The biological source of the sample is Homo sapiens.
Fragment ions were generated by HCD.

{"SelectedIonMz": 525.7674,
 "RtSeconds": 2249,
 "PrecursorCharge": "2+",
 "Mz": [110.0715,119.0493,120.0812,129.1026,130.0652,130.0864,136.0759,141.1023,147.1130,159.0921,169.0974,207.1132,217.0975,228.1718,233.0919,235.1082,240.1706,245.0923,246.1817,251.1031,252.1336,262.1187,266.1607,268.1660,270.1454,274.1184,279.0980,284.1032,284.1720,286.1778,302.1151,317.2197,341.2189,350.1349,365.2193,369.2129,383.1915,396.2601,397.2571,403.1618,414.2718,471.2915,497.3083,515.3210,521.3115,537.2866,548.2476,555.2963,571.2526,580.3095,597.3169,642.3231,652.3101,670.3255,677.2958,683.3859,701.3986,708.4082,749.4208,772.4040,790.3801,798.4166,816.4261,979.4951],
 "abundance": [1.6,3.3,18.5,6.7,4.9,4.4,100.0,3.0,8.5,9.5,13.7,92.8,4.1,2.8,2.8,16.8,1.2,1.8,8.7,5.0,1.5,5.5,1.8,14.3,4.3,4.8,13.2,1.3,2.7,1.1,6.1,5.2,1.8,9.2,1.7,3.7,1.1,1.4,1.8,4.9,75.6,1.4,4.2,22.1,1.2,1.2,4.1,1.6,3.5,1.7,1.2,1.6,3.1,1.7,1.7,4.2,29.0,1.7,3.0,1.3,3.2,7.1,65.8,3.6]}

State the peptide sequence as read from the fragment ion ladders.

Since the precursor at m/z 525.7674 has charge 2+, its neutral mass is 1049.520 Da.

For the y series, read from the C-terminus and start from water plus a proton (19.018):
y1 147.1130: +128.0952 = K
y2 246.1817: +99.0687 = V
y3 317.2197: +71.0380 = A
y4 414.2718: +97.0521 = P
y5 515.3210: +101.0492 = T
y6 701.3986: +186.0776 = W
y7 816.4261: +115.0275 = D
y8 979.4951: +163.0690 = Y
How far from the last y ion to MH+? 71.03 = A

b series, read from the N-terminus, starting from a proton (1.007):
b2 235.1082: +234.1009 = a gap (could be A + Y, or F + S, or H + P, in either order)
b3 350.1349: +115.0267 = D

The matching peptide is AYDWTPAVK; 1049.518 Da is its calculated mass.

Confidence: 0.99
Matched peaks:
136.0759 immonium Y
207.1132 a2
414.2718 y4
816.4261 y7
701.3986 y6
515.3210 y5
235.1082 b2
268.1660 PAV internal
169.0974 PA internal
279.0980 YD internal
159.0921 immonium W
350.1349 b3
246.1817 y2
147.1130 y1
798.4166 y7-H2O
129.1026 y1-H2O
302.1151 DW internal
317.2197 y3
251.1031 YD-CO internal
403.1618 DWT internal
274.1184 DW-CO internal
130.0864 y1-NH3
270.1454 TPA internal
683.3859 y6-H2O
497.3083 y5-H2O
217.0975 b2-H2O
369.2129 TPAV internal
979.4951 y8
141.1023 PA-CO internal
228.1718 y2-H2O
252.1336 TPA-H2O internal
396.2601 y4-H2O